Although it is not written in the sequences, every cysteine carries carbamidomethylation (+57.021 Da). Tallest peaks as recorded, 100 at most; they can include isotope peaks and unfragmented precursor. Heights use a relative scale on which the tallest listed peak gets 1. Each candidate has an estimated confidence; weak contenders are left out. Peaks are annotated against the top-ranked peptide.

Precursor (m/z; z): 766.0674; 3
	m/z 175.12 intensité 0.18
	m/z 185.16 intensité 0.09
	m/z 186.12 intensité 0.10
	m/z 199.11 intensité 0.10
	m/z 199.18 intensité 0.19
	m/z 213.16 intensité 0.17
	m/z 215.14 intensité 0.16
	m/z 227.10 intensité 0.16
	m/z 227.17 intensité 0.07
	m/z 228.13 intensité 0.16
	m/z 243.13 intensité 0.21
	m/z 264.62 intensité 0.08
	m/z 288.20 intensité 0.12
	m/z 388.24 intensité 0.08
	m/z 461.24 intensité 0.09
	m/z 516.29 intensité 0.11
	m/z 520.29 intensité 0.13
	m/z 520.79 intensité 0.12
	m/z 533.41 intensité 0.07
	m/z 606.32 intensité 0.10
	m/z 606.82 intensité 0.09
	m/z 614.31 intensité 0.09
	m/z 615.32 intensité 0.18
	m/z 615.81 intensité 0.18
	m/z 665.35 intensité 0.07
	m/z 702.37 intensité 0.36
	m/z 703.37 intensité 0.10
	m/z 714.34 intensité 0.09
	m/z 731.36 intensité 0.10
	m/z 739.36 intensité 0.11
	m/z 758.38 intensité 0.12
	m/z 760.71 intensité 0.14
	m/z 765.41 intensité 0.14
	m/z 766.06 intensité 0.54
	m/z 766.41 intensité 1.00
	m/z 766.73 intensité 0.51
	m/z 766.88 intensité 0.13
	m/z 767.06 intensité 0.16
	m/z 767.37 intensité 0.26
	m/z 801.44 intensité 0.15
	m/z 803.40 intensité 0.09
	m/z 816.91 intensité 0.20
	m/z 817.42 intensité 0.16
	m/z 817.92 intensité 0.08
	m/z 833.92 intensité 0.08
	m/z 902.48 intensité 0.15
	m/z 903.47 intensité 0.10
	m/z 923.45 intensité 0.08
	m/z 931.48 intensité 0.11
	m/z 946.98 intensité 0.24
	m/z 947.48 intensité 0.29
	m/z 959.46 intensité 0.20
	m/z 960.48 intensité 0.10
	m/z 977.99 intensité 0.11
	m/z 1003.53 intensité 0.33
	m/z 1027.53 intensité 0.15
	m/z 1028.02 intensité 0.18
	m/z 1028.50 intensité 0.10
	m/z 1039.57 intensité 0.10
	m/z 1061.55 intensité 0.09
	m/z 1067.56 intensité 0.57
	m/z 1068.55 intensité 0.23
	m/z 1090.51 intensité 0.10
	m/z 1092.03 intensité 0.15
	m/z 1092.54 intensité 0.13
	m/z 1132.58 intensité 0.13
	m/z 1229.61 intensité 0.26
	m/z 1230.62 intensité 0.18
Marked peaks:
m/z 175.12: y1 +R
m/z 516.29: y4 +NQV
m/z 702.37: y5 +W
m/z 801.44: y6 +V
m/z 902.48: y7 +T
m/z 1003.53: y8 +T
m/z 1132.58: y9 +E
m/z 1229.61: y10 +P
m/z 615.32: y10++
m/z 977.99: y16++
m/z 1027.53: y17++ +V
m/z 1092.03: y18++ +E
m/z 243.13: b2 +IE
m/z 1067.56: b9
m/z 1061.55: b18++
m/z 606.32: y10-H2O++
m/z 739.36: b13-H2O++
m/z 215.14: a2
m/z 1039.57: a9
m/z 766.06: parent+++
m/z 185.16: internal VI-CO
m/z 199.11: internal PE-CO
m/z 213.16: internal VI
m/z 227.10: internal PE
m/z 228.13: internal QV
m/z 606.82: y10-H2O++ 13C
m/z 615.81: y10++ 13C
m/z 1092.54: y18++ 13C
m/z 1230.62: y10 13C
Call: IEVIDRGFHPETTVWNQVR
ID confidence: confident, 99%
Runners-up: none
Molecular formula: C103H158N30O30
Calculated monoisotopic mass: 2295.1760 Da
Precursor error: +1.9 ppm
Share of listed intensity explained: 46%
Species: Bacillus atrophaeus
Neutral mass: 2295.180 Da

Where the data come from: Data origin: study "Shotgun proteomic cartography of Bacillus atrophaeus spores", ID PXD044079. The analysed material came from Bacillus atrophaeus ATCC 9372. Sample details: strain: ATCC 9372; material: spores; extract: SDS-PAGE single band, trypsin digest. Digestion of the proteins employed trypsin. Measurements were performed with Q Exactive HF as the instrument.